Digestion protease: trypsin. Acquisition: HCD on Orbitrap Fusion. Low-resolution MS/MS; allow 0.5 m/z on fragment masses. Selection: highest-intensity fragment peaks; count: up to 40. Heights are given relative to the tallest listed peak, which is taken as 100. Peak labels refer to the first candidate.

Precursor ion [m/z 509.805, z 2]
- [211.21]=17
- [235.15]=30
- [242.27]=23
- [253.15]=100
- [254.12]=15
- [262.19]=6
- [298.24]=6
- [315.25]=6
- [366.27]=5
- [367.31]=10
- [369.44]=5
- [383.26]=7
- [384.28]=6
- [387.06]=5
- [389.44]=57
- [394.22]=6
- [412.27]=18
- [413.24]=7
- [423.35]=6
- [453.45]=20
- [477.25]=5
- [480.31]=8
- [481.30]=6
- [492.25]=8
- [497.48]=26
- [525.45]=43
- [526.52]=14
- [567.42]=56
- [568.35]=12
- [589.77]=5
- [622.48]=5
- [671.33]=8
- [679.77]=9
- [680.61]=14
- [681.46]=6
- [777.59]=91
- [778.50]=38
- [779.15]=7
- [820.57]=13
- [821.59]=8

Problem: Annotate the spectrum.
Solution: 253.15 (y2), 366.27 (y3), 423.35 (y4), 480.31 (y5), 567.42 (y6), 680.61 (y7), 777.59 (y8), 389.44 (y8(2+)), 453.45 (y9(2+)), 242.27 (b2), 235.15 (y2-18), 568.35 (y6 13C), 681.46 (y7 13C), 778.50 (y8 13C)

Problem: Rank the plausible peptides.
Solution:
  IKPISGGIPH (confidence 99%)

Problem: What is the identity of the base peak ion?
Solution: Assignment for m/z 253.15: y2, i.e. the last 2 residues (PH), charge 1+.

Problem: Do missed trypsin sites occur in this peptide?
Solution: Missed sites: 0.

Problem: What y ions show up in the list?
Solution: y2, y3, y4, y5, y6, y7, y8 and y9.